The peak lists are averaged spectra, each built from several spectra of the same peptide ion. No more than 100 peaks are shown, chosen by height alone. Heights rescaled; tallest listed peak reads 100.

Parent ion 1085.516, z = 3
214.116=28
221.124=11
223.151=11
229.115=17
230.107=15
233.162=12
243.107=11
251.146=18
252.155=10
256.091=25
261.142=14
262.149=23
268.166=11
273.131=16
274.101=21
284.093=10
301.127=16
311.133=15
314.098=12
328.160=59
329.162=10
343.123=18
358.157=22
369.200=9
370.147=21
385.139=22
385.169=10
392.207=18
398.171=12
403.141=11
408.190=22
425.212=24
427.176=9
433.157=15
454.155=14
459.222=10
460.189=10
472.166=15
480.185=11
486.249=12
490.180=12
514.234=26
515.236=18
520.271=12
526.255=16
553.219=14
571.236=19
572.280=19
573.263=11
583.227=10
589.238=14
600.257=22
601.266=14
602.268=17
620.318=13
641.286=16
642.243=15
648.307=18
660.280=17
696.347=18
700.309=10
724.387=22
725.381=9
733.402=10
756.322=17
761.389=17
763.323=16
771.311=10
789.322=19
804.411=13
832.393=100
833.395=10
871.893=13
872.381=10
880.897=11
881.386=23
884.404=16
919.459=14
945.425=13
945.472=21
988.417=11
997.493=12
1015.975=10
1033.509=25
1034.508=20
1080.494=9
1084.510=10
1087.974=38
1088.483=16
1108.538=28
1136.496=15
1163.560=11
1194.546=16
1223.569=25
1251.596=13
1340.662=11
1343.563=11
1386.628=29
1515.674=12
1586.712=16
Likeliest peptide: NVNWSITDSEVTEGDPAVTLELKDDTYSR
Match confidence: 90%
PTMs: none
Molecular formula: C139H216N36O54
Monoisotopic mass: 3253.5263 Da
Cleavages seen: 13 of 28
Fragment annotation:
214.12,b2
262.15,y2
268.17,internal PAV
311.13,b3-NH3
328.16,b3
329.16,b3 13C
370.15,y6-NH3(2+)
403.14,internal TEGD
408.19,y3-NH3
425.21,y3
433.16,internal TDSE
486.25,a4
514.23,b4
515.24,b4 13C
526.26,y4
620.32,y10(2+)
641.29,y5
696.35,b6-H2O
756.32,y6
804.41,y14(2+)
884.40,y7
997.49,y8
1340.66,y11

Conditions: The sample comes from Zea mays. The experiment used CID for fragmentation.